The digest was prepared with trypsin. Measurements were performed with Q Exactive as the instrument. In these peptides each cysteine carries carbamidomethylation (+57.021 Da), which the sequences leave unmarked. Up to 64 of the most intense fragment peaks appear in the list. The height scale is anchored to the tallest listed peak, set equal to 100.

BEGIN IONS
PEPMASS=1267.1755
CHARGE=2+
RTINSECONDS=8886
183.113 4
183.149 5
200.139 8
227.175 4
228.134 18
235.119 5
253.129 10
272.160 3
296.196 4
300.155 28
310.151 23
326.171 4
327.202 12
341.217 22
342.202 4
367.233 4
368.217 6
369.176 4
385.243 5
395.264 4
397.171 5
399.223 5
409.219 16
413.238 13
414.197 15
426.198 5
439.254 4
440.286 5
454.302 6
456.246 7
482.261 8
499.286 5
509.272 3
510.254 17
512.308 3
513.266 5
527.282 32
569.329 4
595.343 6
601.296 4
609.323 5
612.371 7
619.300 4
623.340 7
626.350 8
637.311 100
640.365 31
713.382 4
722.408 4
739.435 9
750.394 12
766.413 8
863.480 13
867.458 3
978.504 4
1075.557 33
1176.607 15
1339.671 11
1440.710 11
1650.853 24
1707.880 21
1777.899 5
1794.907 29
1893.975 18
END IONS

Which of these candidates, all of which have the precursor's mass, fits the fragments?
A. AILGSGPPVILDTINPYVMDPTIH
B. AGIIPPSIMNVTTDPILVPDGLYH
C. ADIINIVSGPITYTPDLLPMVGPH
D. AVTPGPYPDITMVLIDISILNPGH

C
Matched b and y fragment ions: 1 for A, 2 for B, 20 for C and 2 for D.

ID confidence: 0.99
Interpreted peaks:
253.13: y2
310.15: y3
409.22: y4
637.31: y6
750.39: y7
863.48: y8
978.50: y9
1075.56: y10
1176.61: y11
1339.67: y12
1440.71: y13
1650.85: y15
1707.88: y16
1794.91: y17
1893.98: y18
300.16: b3
413.24: b4
527.28: b5
640.37: b6
739.44: b7
235.12: y2-18
509.27: b5-18
510.25: b5-17
623.34: b6-17
722.41: b7-17
272.16: a3
385.24: a4
499.29: a5
612.37: a6
200.14: int(IN-28)
227.18: int(II)
228.13: int(IN)
326.17: int(PDL)
327.20: int(NIV)
341.22: int(IIN)
342.20: int(DII)
439.25: int(PDLL)
440.29: int(INIV)
454.30: int(IINI)
456.25: int(DIIN)